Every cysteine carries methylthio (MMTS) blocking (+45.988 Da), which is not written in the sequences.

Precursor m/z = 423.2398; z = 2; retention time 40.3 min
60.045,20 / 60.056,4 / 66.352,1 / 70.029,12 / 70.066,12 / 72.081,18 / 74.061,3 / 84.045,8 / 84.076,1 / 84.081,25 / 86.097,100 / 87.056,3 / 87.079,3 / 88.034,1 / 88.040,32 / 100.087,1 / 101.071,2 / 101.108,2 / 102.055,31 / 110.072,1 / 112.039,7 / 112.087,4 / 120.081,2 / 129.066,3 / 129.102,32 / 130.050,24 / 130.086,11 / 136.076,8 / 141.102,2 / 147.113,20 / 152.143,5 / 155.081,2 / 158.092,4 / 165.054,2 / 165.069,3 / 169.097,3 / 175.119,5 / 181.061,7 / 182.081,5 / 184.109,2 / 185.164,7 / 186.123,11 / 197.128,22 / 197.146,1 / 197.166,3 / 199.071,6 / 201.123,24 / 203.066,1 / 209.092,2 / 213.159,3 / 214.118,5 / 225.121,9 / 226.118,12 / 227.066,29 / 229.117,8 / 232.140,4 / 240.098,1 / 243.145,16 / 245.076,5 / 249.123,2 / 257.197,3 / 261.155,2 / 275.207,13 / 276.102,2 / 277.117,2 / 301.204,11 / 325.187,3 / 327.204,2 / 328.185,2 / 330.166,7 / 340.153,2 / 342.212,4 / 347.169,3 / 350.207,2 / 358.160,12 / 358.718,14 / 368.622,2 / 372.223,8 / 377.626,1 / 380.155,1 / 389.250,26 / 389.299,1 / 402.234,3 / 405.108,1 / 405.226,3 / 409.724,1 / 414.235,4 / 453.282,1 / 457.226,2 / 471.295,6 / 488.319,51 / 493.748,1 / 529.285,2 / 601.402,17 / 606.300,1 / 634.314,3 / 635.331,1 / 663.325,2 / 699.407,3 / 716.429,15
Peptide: (+42.01)-SDLVNKK (99%)
Molecular formula: C36H64N10O13 | Precursor mass error: -0.5 ppm | Bond coverage: 6 of 6 | From protein: Peroxiredoxin AHP1 (AHP1, P38013) | Observed mass: 844.465 Da | Order taken from the database: none
Peaks accounted for:
immonium S 60.045
immonium V 72.081
immonium K-NH3 84.081
immonium L/I 86.097
immonium N 87.056
immonium D 88.040
immonium K 101.108
a1 102.055
y1-H2O 129.102
b1 130.050
y1-NH3 130.086
y1 147.113
int LV-CO 185.164
int VN-CO 186.123
int DL-CO 201.123
int LV 213.159
int VN 214.118
b2-H2O 227.066
int DL 229.117
int NK 243.145
b2 245.076
y2-H2O 257.197
y2 275.207
y5^2 301.204
int LVN 327.204
int DLV 328.185
a3 330.166
b3-H2O 340.153
int VNK 342.212
y6-NH3^2 350.207
b3 358.160
y6^2 358.718
y3-NH3 372.223
y3 389.250
p-H2O^2 414.235
b4 457.226
y4-NH3 471.295
y4 488.319
y5 601.402
y6-NH3 699.407
y6 716.429

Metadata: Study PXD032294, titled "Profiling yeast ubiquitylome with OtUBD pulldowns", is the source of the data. Source organism: Saccharomyces cerevisiae. The sample: material: whole cell lysate, affinity pulldown eluate; medium: YPD; time: mid-exponential phase. Digestion protease: trypsin. The data come from Q Exactive.